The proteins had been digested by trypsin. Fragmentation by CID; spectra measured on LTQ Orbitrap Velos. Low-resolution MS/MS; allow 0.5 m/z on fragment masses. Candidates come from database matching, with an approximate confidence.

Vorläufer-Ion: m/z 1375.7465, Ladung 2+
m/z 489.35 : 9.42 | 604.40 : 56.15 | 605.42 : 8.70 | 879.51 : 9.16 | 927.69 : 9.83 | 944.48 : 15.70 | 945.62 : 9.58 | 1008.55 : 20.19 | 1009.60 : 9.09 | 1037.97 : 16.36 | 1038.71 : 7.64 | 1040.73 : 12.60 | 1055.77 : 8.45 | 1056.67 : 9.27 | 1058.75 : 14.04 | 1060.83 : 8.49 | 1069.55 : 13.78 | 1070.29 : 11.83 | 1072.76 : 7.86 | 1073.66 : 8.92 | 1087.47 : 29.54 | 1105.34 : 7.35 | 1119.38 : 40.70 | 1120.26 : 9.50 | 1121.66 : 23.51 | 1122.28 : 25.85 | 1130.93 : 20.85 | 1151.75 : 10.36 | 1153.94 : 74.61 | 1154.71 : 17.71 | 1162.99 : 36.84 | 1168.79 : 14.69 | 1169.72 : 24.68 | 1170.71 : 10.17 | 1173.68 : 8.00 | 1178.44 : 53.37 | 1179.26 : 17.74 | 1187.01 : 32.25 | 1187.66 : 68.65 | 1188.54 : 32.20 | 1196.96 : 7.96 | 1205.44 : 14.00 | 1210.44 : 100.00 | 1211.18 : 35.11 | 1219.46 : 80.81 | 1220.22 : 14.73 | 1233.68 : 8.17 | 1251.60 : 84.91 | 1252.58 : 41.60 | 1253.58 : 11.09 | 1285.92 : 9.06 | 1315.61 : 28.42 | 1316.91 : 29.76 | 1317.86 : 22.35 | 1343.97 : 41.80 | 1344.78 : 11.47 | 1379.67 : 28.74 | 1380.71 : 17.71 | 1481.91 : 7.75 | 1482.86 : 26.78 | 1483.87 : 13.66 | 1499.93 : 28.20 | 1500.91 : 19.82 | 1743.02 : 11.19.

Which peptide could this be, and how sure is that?
(itraq8)-ALDM(ox)QEGADQPK(itraq8)TQVSIPVV (confidence 99%)

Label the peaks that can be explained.
* 1251.60 = b9
* 1219.46 = b17^2+
* 604.40 = b3
* 1252.58 = b9 isotope
* 1119.38 = b15^2+ or b8-NH3
* 1162.99 = b16^2+
* 1379.67 = b10
* 1499.93 = y11
* 1482.86 = y11-NH3
* 1008.55 = b6
* 1500.91 = y11 isotope
* 1380.71 = b10 isotope
* 1483.87 = y11-NH3 isotope
* 1743.02 = y14
* 489.35 = b2
* 879.51 = b5
* 1009.60 = b6 isotope
* 605.42 = b3 isotope
* 1233.68 = b9-H2O
* 1481.91 = y11-H2O

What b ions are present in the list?
b2, b3, b5, b6, b9, b10, b16 and b17.